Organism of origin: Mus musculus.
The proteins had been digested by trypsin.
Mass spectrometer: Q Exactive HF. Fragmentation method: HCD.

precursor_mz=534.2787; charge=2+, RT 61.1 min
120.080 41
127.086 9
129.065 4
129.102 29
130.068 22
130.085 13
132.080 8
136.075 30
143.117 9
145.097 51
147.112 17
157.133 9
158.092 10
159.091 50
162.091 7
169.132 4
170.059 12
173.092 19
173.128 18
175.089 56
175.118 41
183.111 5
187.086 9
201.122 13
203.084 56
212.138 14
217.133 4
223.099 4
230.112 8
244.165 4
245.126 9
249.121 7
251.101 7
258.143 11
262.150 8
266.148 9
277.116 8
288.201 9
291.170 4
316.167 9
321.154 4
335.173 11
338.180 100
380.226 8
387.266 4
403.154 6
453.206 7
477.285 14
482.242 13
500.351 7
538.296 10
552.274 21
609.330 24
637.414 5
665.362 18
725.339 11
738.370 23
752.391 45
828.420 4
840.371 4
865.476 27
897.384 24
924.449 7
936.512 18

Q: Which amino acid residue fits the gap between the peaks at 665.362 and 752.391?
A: The gap equals 87.029 and corresponds to serine (S), which has a residue mass of 87.032.

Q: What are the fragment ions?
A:
m/z 175.118: y(1) +R
m/z 338.180: y(2) +Y
m/z 453.206: y(3) +D
m/z 552.274: y(4) +V
m/z 665.362: y(5) +I
m/z 752.391: y(6) +S
m/z 865.476: y(7) +L
m/z 936.512: y(8) +A
m/z 203.084: b(2) +MA
m/z 316.167: b(3) +L
m/z 158.092: y(1)-NH3
m/z 321.154: y(2)-NH3
m/z 175.089: a(2)
m/z 173.128: internal LS-CO
m/z 183.111: internal LS-H2O
m/z 201.122: internal LS
m/z 136.075: immonium Y

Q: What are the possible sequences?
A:
1) MALSIVDYR, probability 99%
Looks chimeric with: AAWEAYLSR (2+, m/z 533.77): y(2) 262.150, y(4) 538.296, y(5) 609.330, y(6) 738.370, y(7) 924.449